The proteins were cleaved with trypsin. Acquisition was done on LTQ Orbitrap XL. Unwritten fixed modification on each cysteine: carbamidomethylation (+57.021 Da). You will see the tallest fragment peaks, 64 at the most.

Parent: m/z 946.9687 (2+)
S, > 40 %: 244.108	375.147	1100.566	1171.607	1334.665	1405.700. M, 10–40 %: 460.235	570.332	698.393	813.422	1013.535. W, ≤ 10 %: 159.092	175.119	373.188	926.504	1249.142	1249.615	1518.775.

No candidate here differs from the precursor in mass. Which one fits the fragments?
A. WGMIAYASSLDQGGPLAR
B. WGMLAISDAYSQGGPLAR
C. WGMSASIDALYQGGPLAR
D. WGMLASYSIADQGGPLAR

A
b and y ions matched: 13 for A, 8 for B, 6 for C and 9 for D.

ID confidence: 99%
Assignments: y1 at 175.12 | y6 at 570.33 | y7 at 698.39 | y8 at 813.42 | y9 at 926.50 | y10 at 1013.54 | y11 at 1100.57 | y12 at 1171.61 | y13 at 1334.67 | y14 at 1405.70 | y15 at 1518.78 | b2 at 244.11 | b3 at 375.15 | GMIA internal at 373.19 | imm. W at 159.09